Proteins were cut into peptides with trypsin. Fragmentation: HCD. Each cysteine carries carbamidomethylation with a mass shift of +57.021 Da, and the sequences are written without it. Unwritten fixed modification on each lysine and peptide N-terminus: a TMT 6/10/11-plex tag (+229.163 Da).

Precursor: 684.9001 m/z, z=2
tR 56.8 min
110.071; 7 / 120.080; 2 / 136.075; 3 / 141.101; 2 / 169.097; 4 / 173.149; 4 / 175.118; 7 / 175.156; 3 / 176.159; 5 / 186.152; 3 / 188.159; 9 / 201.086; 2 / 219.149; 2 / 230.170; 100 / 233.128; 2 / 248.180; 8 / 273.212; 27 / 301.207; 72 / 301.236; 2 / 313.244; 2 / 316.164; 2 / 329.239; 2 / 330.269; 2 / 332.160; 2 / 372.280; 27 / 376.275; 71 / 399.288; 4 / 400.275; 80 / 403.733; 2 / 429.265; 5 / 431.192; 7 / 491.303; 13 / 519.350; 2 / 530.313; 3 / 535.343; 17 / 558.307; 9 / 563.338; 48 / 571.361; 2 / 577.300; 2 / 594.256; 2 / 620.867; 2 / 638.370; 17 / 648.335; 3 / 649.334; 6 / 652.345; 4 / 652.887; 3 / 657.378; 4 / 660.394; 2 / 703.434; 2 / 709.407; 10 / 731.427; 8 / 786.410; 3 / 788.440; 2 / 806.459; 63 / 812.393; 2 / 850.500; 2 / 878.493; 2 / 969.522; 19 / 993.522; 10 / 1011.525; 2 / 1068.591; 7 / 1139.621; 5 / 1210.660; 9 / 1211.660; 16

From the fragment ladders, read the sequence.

Charge 2+ and m/z 684.9001 put the neutral mass of the precursor at 1367.786 Da.

y series from the C-terminal end, starting value H2O + H+ (19.018):
y1 376.275: +357.257 = K(+229.16)
y2 491.303: +115.028 = D
y3 638.370: +147.067 = F
y4 709.407: +71.037 = A
y5 806.459: +97.052 = P
y6 969.522: +163.063 = Y
y7 1068.591: +99.069 = V
MH+ exceeds the last y ion by 300.20, corresponding to A with the terminal +229.16

b series, read from the N-terminus, starting from a proton (1.007):
b1 301.207: +300.200 = A with the terminal +229.16
b2 400.275: +99.068 = V
b3 563.338: +163.063 = Y
b4 660.394: +97.056 = P
b5 731.427: +71.033 = A
b6 878.493: +147.066 = F
b7 993.522: +115.029 = D
The gap from the last b ion to the whole peptide (MH+, less water) is 357.26, which corresponds to K(+229.16)

The peptide matched here is AVYPAFDK; its mass is calculated as 1367.785 Da.

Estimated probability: 99%
What each peak is: y1 = 376.275, y2 = 491.303, y3 = 638.370, y4 = 709.407, y5 = 806.459, y5++ = 403.733, y6 = 969.522, y7 = 1068.591, b1 = 301.207, b2 = 400.275, b3 = 563.338, b4 = 660.394, b5 = 731.427, b6 = 878.493, b7 = 993.522, a1 = 273.212, a2 = 372.280, a3 = 535.343, a5 = 703.434, a6 = 850.500, internal PA-CO = 141.101, internal PA = 169.097, internal PAF = 316.164, internal YPA = 332.160, internal PAFD = 431.192, F immonium = 120.080, Y immonium = 136.075, tag ion = 230.170